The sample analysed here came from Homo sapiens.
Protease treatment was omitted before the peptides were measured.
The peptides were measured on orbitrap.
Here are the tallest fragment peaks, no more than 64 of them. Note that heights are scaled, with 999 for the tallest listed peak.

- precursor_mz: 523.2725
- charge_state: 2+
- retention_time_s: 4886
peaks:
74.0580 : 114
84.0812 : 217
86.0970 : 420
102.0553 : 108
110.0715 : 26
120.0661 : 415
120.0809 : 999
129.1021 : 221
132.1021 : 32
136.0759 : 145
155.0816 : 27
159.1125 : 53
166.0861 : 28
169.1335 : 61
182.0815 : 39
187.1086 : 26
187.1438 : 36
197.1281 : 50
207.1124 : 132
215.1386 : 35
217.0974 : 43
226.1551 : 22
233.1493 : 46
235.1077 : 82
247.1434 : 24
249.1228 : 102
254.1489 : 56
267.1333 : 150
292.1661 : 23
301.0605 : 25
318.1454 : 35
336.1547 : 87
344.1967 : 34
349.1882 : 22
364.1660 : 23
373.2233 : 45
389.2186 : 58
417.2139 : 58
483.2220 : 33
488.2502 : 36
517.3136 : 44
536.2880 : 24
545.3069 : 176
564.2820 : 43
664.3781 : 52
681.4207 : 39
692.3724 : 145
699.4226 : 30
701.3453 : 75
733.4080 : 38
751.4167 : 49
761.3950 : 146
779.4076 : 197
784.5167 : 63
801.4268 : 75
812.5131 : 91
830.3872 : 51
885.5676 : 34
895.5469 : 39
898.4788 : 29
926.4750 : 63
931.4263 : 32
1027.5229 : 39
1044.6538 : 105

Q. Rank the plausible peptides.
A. KYGPVFSFT 99%

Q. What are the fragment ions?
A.
84.08,imm(K-NH3)
102.06,y1-H2O
120.07,y1
120.08,imm(F)
136.08,imm(Y)
155.08,internal GP
169.13,internal PV-CO
197.13,internal PV
207.11,internal FS-CO
217.10,internal FS-H2O
235.11,internal FS
247.14,internal VF
249.12,y2-H2O
254.15,internal GPV
267.13,y2
292.17,b2
318.15,internal YGP
336.15,y3-H2O
344.20,internal PVF
349.19,b3
417.21,internal YGPV
483.22,y4-H2O
517.31,a5
545.31,b5
664.38,a6
692.37,b6
751.42,a7
761.40,b7-H2O
779.41,b7
898.48,a8
926.48,b8

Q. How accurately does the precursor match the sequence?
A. That is an error of +2.3 ppm, since the calculated m/z is 523.2713.

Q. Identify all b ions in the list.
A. b2, b3, b5, b6, b7 and b8.